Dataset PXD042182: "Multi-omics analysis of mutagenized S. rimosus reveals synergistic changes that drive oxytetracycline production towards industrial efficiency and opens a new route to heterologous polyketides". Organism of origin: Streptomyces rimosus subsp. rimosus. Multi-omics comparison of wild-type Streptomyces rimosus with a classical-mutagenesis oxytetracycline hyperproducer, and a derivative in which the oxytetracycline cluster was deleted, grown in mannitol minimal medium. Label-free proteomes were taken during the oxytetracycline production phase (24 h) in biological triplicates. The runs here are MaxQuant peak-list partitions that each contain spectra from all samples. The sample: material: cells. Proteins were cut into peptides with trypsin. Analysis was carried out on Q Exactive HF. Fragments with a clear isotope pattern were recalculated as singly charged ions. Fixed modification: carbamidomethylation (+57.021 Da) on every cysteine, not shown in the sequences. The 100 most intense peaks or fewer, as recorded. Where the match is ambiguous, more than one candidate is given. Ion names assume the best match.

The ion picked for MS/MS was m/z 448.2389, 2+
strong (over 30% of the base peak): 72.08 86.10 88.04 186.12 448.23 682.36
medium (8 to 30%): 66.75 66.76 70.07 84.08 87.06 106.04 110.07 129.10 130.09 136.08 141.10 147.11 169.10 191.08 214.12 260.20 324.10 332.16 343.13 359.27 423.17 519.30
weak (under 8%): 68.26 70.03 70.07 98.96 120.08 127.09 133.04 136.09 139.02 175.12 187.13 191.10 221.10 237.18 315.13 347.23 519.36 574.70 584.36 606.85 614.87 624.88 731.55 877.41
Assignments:
147.11 y1
260.20 y2
359.27 y3
519.30 y4
682.36 y5
214.12 b2
129.10 y1-18
130.09 y1-17
87.06 a1
186.12 a2
324.10 internal YC
423.17 internal VYC
72.08 immonium V
84.08 immonium K-17
86.10 immonium L/I
133.04 immonium C(cam)
136.08 immonium Y
187.13 a2 isotope
Best hit: NVYCVIK
Reliability: firm, 99%
Alternative assignments: none
Modifications: only the fixed ones | Precursor mass error: -0.1 ppm | Intensity explained: 61% | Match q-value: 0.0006 | Protein match: Small ribosomal subunit protein uS10 (rpsJ, A0ABY3Z450) | Neutral mass: 894.463 Da | Residues the ladder does not order: N1-V2